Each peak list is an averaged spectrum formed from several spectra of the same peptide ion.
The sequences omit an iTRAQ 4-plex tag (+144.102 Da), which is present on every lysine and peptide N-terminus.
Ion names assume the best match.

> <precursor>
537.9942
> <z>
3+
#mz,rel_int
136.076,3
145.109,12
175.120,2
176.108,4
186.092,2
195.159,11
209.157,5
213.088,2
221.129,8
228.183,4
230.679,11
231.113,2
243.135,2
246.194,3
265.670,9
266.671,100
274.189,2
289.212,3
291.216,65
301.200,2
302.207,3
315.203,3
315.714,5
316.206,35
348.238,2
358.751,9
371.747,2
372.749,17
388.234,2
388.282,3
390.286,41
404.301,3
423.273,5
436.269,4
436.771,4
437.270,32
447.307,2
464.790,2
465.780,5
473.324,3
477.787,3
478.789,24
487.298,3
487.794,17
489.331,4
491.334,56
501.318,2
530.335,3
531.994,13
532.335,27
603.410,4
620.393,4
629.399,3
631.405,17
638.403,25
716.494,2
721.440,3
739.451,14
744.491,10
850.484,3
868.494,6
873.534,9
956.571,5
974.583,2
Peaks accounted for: 145.109 cleaved tag; 209.157 b1++; 243.135 internal LE; 266.671 b2++; 274.189 y1-NH3; 291.216 y1; 316.206 b3++; 372.749 b4++; 390.286 y2; 437.270 b5++; 473.324 y3-H2O; 478.789 b6-H2O++; 487.794 b6++; 491.334 y3; 531.994 precursor-H2O+++; 532.335 b2; 603.410 a3; 620.393 y4-H2O; 631.405 b3; 638.403 y4; 716.494 a4; 721.440 y5-H2O; 739.451 y5; 744.491 b4; 850.484 y6-H2O; 868.494 y6; 873.534 b5; 956.571 b6-H2O; 974.583 b6
Peptide candidates:
1) KDVLETFTVK | near certain
Chemical formula: C66[13C]9H126N15[15N]3O20; Residues whose order the peaks leave open: none

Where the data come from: The sample analysed here came from Plasmodium falciparum. MS2 fragmentation method: HCD.